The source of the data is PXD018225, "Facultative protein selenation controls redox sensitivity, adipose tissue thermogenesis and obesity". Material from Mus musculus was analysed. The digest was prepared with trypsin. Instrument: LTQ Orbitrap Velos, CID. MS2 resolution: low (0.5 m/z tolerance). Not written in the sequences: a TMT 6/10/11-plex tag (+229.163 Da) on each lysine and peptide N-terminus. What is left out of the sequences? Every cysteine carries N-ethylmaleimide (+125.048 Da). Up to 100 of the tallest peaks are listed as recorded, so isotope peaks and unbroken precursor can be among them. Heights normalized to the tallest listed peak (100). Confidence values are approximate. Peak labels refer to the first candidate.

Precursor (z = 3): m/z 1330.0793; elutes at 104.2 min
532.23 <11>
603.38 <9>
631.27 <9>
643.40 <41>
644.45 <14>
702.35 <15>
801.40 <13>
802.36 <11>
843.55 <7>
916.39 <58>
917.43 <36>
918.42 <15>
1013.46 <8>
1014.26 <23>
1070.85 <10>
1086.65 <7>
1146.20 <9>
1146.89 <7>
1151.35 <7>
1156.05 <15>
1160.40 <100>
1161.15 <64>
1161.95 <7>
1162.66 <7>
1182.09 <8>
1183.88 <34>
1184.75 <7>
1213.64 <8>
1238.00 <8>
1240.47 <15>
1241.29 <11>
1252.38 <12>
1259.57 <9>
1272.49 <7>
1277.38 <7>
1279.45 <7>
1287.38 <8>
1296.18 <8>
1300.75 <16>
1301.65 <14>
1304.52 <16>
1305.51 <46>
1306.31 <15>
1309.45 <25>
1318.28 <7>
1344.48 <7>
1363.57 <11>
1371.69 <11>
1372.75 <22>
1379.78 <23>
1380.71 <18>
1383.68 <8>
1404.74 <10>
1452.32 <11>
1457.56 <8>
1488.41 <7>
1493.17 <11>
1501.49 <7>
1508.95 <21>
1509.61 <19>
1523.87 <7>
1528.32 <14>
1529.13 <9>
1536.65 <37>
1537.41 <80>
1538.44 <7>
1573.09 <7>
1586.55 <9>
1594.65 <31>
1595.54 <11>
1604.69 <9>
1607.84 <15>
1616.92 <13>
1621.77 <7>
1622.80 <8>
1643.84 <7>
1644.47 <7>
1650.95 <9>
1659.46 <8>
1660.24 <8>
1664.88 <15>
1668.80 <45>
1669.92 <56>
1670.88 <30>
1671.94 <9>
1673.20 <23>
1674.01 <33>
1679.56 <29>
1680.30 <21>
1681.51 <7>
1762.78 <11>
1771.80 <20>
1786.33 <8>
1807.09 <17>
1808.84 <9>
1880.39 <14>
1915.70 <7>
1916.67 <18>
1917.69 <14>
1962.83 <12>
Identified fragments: y4 643.40; y6 843.55; y8 1086.65; y11 1372.75; y14 1669.92; y15²⁺ 1014.26; y16²⁺ 1070.85; y18²⁺ 1156.05; y19²⁺ 1183.88; y21²⁺ 1305.51; y25²⁺ 1493.17; y26²⁺ 1536.65; y27²⁺ 1594.65; y28²⁺ 1643.84; y29²⁺ 1679.56; y31²⁺ 1786.33; b3 532.23; b4 631.27; b5 702.35; b6 801.40; b7 916.39; b12 1379.78; b14 1621.77; b19²⁺ 1160.40; b21²⁺ 1259.57; b23²⁺ 1344.48; b26²⁺ 1509.61; b28²⁺ 1616.92; b31²⁺ 1771.80; b32²⁺ 1807.09; y21-H2O²⁺ 1296.18; b14-NH3 1604.69; b19-H2O²⁺ 1151.35; b28-H2O²⁺ 1607.84; a4 603.38; y4 13C 644.45; b7 13C 917.43; b12 13C 1380.71; b14 13C 1622.80; y14 13C 1670.88
Match: STNVAVDSGGFDELGGLLKPTVASQN[Deamidated]QSLPVAK (prob. 40%) / STNVAVDSGGFDELGGLLKPTVASQNQ[Deamidated]SLPVAK (prob. 10%)
The site of the modification is ambiguous.